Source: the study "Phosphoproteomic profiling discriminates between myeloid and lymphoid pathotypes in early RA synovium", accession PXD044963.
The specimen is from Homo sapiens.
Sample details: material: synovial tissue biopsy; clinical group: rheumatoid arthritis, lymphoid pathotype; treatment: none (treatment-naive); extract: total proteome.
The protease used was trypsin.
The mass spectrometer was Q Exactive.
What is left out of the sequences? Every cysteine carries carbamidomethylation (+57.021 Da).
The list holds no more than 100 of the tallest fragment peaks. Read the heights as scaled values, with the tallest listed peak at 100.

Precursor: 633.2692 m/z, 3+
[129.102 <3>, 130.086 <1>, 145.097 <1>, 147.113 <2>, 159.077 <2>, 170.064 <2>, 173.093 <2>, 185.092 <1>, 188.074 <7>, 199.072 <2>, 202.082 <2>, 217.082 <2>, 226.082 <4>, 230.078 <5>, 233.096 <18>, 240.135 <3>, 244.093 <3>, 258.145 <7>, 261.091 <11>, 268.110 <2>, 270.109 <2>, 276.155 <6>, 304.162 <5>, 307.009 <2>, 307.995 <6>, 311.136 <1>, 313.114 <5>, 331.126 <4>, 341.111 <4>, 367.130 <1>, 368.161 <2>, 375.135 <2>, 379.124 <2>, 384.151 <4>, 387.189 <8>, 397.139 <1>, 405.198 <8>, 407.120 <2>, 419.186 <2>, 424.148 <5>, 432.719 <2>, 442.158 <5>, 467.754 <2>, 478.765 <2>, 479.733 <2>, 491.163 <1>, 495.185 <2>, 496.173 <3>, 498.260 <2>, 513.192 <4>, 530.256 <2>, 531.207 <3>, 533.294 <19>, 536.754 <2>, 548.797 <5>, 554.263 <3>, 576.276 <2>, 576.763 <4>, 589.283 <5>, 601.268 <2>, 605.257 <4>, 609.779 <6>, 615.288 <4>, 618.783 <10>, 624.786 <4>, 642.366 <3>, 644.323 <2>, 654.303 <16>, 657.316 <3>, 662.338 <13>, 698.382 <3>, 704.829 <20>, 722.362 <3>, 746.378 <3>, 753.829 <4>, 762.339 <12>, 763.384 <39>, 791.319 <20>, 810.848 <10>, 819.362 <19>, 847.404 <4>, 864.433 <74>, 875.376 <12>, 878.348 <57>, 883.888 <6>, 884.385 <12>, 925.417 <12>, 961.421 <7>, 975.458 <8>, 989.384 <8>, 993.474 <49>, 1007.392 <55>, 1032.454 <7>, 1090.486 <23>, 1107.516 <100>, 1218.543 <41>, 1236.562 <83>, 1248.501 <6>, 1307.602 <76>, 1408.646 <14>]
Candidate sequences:
1) MQ(deam)NDTAENETTEKEEK 0.99
Theoretical neutral mass: 1896.7895 Da | Share of listed intensity explained: 71% | Cleavages seen: 15 of 15 | From protein: Caldesmon (CALD1, Q05682) | Protein positions: 137-152 | Organism: Homo sapiens | Observed mass: 1896.786 Da | Order not shown by the fragments: none
Interpreted peaks: y1-18 at 129.102, y1-17 at 130.086, int. TA-28 at 145.097, y1 at 147.113, int. TA at 173.093, int. DT-18 at 199.072, int. ND-28 at 202.082, int. DT at 217.082, int. ND at 230.078, a2 at 233.096, int. Q(deam)N at 244.093, y2-18 at 258.145, b2 at 261.091, y2 at 276.155, int. NDT-18 at 313.114, int. NDT at 331.126, b3 at 375.135, y3-18 at 387.189, y3 at 405.198, y7^2 at 432.719, y4 at 533.294, y9^2 at 554.263, y10-18^2 at 609.779, y10^2 at 618.783, y5-18 at 644.323, y11^2 at 654.303, y5 at 662.338, y12^2 at 704.829, y13-17^2 at 753.829, y13^2 at 762.339, y6 at 763.384, y14-17^2 at 810.848, y14^2 at 819.362, y7-17 at 847.404, y7 at 864.433, y15-17^2 at 875.376, y15^2 at 883.888, y15^2 13C at 884.385, y8-18 at 975.458, y8 at 993.474, y9-17 at 1090.486, y9 at 1107.516, y10-18 at 1218.543, y10 at 1236.562, y11 at 1307.602, y12 at 1408.646